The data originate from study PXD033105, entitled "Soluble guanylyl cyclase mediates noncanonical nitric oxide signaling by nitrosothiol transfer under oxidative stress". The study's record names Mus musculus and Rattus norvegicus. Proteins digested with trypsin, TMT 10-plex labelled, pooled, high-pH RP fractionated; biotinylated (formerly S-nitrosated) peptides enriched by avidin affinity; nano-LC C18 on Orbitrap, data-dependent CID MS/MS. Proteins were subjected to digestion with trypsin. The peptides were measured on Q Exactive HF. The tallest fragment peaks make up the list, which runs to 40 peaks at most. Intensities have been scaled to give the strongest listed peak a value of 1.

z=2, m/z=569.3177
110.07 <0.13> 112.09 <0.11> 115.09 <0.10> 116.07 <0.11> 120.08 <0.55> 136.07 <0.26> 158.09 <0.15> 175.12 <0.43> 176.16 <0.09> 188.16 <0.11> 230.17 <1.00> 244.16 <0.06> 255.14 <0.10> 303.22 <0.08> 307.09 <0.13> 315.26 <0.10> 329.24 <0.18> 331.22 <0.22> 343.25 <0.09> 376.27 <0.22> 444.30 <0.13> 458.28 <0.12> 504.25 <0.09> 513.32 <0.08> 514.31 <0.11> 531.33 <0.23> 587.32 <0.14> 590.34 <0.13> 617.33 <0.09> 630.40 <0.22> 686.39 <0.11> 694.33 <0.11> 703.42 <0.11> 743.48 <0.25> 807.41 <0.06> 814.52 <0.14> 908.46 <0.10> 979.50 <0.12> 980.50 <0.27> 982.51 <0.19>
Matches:
#1 [+229.1629]-TLSVLAC[+45.9877]R, confident, 99%
Modifications: a TMT 6/10/11-plex tag on the N-terminus and methylthio (MMTS) blocking on C7
Calculated mass: 1136.6249 Da
Share of listed intensity explained: 47%
Bond coverage: 7 of 7
Precursor neutral mass: 1136.621 Da
Order taken from the database: none
Fragment ions: 112.09 (R-17 immonium); 158.09 (y(1)-17); 175.12 (y(1)); 230.17 (cleaved tag); 303.22 (a(1)); 307.09 (y(2)-17); 331.22 (b(1)); 444.30 (b(2)); 513.32 (b(3)-18); 531.33 (b(3)); 630.40 (b(4)); 694.33 (y(6)); 743.48 (b(5)); 807.41 (y(7)); 814.52 (b(6))
Probably mixed in: [+229.1629]-IDEVEEM[+15.9949]LTNNR, charge 3, m/z 569.95; its peaks: 458.28 (b(2)); 504.25 (y(4)); 587.32 (b(3)); 617.33 (y(5)); 686.39 (b(4))